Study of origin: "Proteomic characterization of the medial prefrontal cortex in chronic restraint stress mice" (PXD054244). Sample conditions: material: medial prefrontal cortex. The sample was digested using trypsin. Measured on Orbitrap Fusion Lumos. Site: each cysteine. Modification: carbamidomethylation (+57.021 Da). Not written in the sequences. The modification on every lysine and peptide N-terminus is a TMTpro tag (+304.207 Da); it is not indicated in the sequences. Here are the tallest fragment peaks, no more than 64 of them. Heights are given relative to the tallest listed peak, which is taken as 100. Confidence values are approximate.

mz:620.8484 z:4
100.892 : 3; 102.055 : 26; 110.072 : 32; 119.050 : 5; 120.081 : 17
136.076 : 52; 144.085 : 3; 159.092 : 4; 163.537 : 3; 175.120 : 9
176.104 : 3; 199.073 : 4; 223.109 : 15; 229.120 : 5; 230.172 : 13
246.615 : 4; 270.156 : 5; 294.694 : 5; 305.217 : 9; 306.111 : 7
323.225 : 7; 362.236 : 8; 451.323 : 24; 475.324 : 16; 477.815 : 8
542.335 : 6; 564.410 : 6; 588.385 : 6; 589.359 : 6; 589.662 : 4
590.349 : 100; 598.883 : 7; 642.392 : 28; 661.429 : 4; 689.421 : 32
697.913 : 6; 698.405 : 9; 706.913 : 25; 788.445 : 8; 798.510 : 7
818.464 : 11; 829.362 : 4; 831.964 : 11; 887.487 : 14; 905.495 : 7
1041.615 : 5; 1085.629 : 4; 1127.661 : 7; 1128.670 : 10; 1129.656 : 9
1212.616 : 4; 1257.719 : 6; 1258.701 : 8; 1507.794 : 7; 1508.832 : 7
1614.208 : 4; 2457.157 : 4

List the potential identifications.
  GLDVESYESLERPLHK 99%

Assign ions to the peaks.
E immonium at 102.055, H immonium at 110.072, Y immonium at 136.076, int LD at 229.120, y2²⁺ at 294.694, cleaved tag at 305.217, b1 at 362.236, y1 at 451.323, b2 at 475.324, y5²⁺ at 477.815, y6²⁺ at 542.335, y2 at 588.385, b3 at 590.349, y7²⁺ at 598.883, y8²⁺ at 642.392, b4 at 689.421, y9-H2O²⁺ at 697.913, y9-NH3²⁺ at 698.405, y9²⁺ at 706.913, y10²⁺ at 788.445, y4 at 798.510, b5 at 818.464, y11²⁺ at 831.964, b6-H2O at 887.487, b6 at 905.495

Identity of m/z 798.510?
The peak at m/z 798.510 is assigned to y4, which represents the last 4 residues (PLHK), charge 1+.

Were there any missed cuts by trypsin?
Count: 0.

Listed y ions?
y1, y2, y4, y5, y6, y7, y8, y9, y10 and y11.